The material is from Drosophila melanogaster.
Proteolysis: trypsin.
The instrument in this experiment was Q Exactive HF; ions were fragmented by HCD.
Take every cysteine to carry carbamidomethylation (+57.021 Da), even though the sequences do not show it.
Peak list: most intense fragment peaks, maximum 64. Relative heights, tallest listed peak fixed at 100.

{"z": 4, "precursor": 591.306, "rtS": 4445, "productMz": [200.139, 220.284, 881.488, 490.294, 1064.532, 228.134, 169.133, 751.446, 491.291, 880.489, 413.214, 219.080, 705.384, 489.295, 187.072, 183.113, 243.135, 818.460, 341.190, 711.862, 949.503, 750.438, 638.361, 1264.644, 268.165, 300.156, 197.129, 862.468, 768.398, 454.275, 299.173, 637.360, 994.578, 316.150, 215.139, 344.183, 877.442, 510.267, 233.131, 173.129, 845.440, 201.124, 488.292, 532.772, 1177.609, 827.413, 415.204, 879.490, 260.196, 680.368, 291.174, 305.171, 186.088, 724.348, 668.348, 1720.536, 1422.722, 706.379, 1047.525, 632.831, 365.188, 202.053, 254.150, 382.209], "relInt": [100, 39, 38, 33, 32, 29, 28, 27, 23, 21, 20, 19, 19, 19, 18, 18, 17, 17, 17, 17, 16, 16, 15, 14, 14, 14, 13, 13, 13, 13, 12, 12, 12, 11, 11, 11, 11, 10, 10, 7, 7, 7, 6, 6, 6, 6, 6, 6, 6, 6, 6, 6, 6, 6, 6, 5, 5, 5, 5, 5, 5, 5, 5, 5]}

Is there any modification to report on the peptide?
Yes - oxidation on M8.

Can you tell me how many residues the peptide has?
22 residues in total.

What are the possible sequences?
{"NIANPVAM(+15.99)ISASIDMLNHLGHK": "99%"}

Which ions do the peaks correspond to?
169.133 PV-CO internal, 173.129 IS-CO internal, 183.113 IS-H2O internal, 186.088 AN internal, 197.129 PV internal, 200.139 a2, 201.124 IS internal, 219.080 AM(+15.99) internal, 228.134 b2, 268.165 PVA internal, 299.173 b3, 316.150 SID internal, 341.190 y3, 382.209 ANPV internal, 413.214 b4, 415.204 PVAM(+15.99) internal, 454.275 y4, 510.267 b5, 532.772 y9^2+, 632.831 y11^2+, 668.348 y12^2+, 680.368 b7, 705.384 y6, 711.862 y13^2+, 768.398 y14^2+, 818.460 y7, 827.413 b8, 845.440 y16-CH4SO^2+, 877.442 y16^2+, 949.503 y8, 1064.532 y9, 1177.609 y10, 1264.644 y11, 1422.722 y13